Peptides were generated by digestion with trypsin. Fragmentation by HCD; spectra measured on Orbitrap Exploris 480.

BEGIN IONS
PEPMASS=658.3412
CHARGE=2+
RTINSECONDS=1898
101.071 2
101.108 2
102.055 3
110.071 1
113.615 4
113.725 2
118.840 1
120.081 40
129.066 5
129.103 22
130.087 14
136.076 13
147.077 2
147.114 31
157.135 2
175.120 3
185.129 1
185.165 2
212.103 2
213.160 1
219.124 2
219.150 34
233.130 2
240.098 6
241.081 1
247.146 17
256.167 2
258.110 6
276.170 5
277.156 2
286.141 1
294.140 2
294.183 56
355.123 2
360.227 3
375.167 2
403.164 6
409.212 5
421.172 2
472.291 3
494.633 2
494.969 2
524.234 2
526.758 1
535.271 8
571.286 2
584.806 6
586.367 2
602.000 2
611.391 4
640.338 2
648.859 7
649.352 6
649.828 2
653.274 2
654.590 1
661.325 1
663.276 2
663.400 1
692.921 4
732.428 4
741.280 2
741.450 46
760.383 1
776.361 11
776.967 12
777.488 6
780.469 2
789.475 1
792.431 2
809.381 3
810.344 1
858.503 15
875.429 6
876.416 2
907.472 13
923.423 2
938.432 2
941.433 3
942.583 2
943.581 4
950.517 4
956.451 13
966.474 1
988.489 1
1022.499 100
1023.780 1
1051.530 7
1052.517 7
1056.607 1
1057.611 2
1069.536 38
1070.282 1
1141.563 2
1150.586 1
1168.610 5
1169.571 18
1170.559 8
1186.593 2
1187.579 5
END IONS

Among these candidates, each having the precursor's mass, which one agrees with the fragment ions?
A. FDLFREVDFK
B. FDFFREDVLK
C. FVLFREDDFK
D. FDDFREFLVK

C. How many b and y ions does each candidate match? 8 for A, 4 for B, 17 for C and 5 for D.

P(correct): 0.99
Peak assignments:
b8: 1022.499
y2: 294.183
Imm-F: 120.081
y8: 1069.536
a2: 219.150
y1: 147.114
y1-18: 129.103
b9: 1169.571
b2: 247.146
y1-17: 130.087
y7: 956.451
b7: 907.472
y8^2: 535.271
y8-18: 1051.530
y8-17: 1052.517
y9^2: 584.806
y3: 409.212
y9: 1168.610
y2-18: 276.170
y6: 809.381
Imm-E: 102.055
b3: 360.227
p-17^2: 649.828
y4: 524.234
int VL-28: 185.165
y7-18: 938.432
Imm-K: 101.108
y5: 653.274
y2-17: 277.156
int VL: 213.160
b5: 663.400
y9-18: 1150.586
y8-17^2: 526.758